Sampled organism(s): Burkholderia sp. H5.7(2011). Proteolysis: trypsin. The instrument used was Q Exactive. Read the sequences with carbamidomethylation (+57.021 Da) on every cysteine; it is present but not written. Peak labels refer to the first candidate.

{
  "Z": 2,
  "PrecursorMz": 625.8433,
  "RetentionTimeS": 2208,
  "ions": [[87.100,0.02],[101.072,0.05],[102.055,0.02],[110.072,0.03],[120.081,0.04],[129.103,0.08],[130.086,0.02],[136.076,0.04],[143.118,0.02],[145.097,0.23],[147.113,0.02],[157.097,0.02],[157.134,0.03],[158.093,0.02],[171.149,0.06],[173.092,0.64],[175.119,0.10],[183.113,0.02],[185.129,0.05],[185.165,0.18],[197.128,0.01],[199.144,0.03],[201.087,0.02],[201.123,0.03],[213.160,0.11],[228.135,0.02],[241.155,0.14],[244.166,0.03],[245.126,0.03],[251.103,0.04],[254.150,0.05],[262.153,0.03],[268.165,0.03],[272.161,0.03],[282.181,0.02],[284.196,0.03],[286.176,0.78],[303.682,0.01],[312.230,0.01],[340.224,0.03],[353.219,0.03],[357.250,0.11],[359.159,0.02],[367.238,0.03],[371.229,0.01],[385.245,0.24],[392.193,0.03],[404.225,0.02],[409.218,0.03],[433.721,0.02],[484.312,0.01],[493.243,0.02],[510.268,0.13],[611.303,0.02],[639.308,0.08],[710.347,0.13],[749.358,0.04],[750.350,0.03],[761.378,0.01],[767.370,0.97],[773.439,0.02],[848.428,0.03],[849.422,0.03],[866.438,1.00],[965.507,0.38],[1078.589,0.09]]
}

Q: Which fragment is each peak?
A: 102.06 -> immonium E, 120.08 -> immonium F, 129.10 -> int(VG-CO), 145.10 -> a2+, 157.10 -> int(VG), 157.13 -> int(AL-CO), 158.09 -> y1-NH3+, 171.15 -> int(VV-CO), 173.09 -> b2+, 175.12 -> y1+, 185.13 -> int(AL), 185.17 -> int(LV-CO), 199.14 -> int(VV), 201.09 -> int(AE), 213.16 -> int(LV), 228.14 -> int(VGA), 245.13 -> y2-NH3+, 262.15 -> y2+, 268.17 -> b3-H2O+, 284.20 -> int(ALV), 286.18 -> b3+, 312.23 -> int(LVV), 357.25 -> a4+, 359.16 -> int(GAET), 367.24 -> b4-H2O+, 385.25 -> b4+, 392.19 -> y3-NH3+, 409.22 -> y3+, 433.72 -> y8++, 484.31 -> b5+, 493.24 -> y4-NH3+, 510.27 -> y4+, 639.31 -> y5+, 710.35 -> y6+, 749.36 -> y7-H2O+, 750.35 -> y7-NH3+, 767.37 -> y7+, 848.43 -> y8-H2O+, 866.44 -> y8+, 965.51 -> y9+, 1078.59 -> y10+

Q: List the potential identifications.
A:
1. TALVVGAETFSR, 0.99